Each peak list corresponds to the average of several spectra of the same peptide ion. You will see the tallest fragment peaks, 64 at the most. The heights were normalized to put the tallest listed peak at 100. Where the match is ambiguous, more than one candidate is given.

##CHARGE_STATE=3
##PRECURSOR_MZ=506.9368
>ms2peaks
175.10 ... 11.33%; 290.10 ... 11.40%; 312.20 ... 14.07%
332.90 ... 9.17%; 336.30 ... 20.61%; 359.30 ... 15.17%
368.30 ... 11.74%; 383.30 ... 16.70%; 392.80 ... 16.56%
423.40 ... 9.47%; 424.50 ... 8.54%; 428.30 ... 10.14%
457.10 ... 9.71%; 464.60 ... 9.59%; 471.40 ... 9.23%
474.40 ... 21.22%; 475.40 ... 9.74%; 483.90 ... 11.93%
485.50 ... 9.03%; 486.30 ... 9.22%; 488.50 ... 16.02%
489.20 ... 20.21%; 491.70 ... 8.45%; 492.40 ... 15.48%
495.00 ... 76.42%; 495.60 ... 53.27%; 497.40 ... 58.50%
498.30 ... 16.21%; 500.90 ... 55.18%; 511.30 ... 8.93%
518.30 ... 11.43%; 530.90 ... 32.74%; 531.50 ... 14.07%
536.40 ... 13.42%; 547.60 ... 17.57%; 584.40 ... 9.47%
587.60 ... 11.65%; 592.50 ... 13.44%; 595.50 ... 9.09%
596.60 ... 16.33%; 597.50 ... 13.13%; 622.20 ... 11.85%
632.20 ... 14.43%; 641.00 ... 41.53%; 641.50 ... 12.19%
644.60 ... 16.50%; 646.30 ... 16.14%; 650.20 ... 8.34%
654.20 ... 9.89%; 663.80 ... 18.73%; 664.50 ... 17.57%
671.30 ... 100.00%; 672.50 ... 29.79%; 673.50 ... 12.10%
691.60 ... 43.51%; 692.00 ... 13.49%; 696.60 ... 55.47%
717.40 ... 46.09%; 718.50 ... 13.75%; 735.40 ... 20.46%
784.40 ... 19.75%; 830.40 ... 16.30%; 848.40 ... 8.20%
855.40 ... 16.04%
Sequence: HTLAIQAIC(+57.02)QAHR [99%]
Modifications: carbamidomethylation on C9
Chemical formula: C64H107N23O18S
Intensity explained: 40%
Backbone bonds with an ion: 11 of 12
Protein match: U3 small nucleolar RNA-associated protein 22 (utp22, O94676)
Location: 804-816
Taxon: Schizosaccharomyces pombe
Labelled peaks:
| m/z | ion |
|---|---|
| 175.10 | y1 |
| 312.20 | y2 |
| 383.30 | y3 |
| 511.30 | y4 |
| 671.30 | y5 |
| 336.30 | y5²⁺ |
| 784.40 | y6 |
| 392.80 | y6²⁺ |
| 855.40 | y7 |
| 428.30 | y7²⁺ |
| 492.40 | y8²⁺ |
| 584.40 | y10²⁺ |
| 641.00 | y11²⁺ |
| 691.60 | y12²⁺ |
| 536.40 | b5 |
| 332.90 | b6²⁺ |
| 735.40 | b7 |
| 368.30 | b7²⁺ |
| 518.30 | b5-H2O |
| 717.40 | b7-H2O |
| 500.90 | p-H2O³⁺ |
| 718.50 | b7-H2O 13C |

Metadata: The origin of the sample is Schizosaccharomyces pombe. The spectra were recorded with CID fragmentation. Fragment m/z values are accurate only to about 0.5.